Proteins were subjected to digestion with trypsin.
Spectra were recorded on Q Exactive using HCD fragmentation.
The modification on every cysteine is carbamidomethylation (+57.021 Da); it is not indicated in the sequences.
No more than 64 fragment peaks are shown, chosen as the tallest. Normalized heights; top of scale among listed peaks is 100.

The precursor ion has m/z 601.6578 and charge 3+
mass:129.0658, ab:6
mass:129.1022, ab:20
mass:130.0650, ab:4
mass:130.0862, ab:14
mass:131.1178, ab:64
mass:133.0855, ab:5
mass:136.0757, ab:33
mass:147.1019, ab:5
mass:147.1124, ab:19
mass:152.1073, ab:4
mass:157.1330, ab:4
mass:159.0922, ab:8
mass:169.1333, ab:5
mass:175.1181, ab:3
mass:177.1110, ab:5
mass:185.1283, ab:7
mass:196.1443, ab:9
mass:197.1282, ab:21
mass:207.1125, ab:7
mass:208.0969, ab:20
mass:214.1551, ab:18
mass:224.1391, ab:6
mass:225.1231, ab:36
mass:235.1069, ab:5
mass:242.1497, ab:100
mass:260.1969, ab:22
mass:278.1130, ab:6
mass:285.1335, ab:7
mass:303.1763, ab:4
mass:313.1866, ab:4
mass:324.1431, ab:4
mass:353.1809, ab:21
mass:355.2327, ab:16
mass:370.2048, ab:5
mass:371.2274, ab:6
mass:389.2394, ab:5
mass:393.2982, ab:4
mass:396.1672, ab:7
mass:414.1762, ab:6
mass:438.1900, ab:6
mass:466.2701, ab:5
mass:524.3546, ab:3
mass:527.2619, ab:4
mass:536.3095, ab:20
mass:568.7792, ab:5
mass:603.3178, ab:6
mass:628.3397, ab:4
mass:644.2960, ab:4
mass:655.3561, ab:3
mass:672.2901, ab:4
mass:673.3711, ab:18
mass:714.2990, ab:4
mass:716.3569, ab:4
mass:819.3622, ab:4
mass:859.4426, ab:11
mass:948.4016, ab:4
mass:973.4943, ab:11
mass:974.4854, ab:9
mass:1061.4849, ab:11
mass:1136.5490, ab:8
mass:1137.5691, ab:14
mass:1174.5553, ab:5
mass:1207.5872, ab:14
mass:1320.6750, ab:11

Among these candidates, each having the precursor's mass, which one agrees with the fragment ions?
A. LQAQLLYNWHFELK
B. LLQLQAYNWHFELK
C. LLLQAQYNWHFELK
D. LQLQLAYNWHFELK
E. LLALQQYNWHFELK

Choice D, LQLQLAYNWHFELK.

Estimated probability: 99%
Explained peaks: 242.1497 is b2 | 225.1231 is b2-NH3 | 136.0757 is immonium Y | 260.1969 is y2 | 536.3095 is y4 | 129.1022 is y1-H2O | 147.1124 is y1 | 214.1551 is a2 | 673.3711 is y5 | 355.2327 is b3 | 130.0862 is y1-NH3 | 1207.5872 is y9 | 973.4943 is y7 | 1320.6750 is y10 | 859.4426 is y6 | 1136.5490 is y8 | 159.0922 is immonium W | 396.1672 is HFE-H2O internal | 207.1125 is AY-CO internal | 285.1335 is HF internal | 185.1283 is LA internal | 371.2274 is y3-H2O | 438.1900 is NWH internal | 414.1762 is HFE internal | 278.1130 is YN internal | 224.1391 is b2-H2O | 235.1069 is AY internal | 568.7792 is y8++ | 466.2701 is b4-NH3 | 389.2394 is y3 | 313.1866 is QLA internal | 527.2619 is HFEL internal | 716.3569 is y11-NH3++ | 157.1330 is LA-CO internal | 324.1431 is WH internal | 655.3561 is y5-H2O